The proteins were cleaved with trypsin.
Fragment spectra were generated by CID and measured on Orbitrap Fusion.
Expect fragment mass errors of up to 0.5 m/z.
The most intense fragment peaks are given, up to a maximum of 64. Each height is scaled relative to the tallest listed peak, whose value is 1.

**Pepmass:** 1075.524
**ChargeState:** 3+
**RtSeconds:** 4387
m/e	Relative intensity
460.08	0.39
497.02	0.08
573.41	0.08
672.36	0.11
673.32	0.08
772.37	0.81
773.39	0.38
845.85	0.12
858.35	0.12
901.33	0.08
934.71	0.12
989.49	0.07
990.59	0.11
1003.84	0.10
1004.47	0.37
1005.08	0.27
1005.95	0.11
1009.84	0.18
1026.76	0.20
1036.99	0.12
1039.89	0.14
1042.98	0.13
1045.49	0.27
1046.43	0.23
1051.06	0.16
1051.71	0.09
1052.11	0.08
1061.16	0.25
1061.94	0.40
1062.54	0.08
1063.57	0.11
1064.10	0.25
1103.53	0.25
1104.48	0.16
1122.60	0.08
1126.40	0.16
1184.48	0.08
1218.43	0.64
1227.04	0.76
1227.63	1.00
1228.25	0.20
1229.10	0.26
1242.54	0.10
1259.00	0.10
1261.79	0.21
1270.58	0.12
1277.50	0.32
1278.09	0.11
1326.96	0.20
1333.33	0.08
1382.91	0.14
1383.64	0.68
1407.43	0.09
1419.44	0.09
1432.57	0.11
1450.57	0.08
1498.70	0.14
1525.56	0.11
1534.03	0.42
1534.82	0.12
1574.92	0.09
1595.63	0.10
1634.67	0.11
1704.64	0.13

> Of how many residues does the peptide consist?
Number of residues: 26.

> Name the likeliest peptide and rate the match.
[TMT6plex]-DDIVWTYSGVRPLC[Carbamidomethyl]DDESDSPQAITR
Reliability: 0.99

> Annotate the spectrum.
y4 or b2	460.08
b3	573.41
b4	672.36
y7	772.37
y7 iso1	773.39
b5	858.35
b15^2	1004.47
y19-H2O^2	1042.98
b16^2	1061.94
y10	1103.53
b7	1122.60
b17^2	1126.40
y21^2	1184.48
y11	1218.43
b19^2	1227.04
b20^2	1270.58
y22^2	1277.50
y23^2	1326.96
y12	1333.33
y24^2 or b22^2	1382.91
b25^2	1525.56

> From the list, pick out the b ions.
b3, b4, b5, b7, b15, b16, b17, b19, b20 and b25.

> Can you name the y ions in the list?
y7, y10, y11, y12, y21, y22 and y23.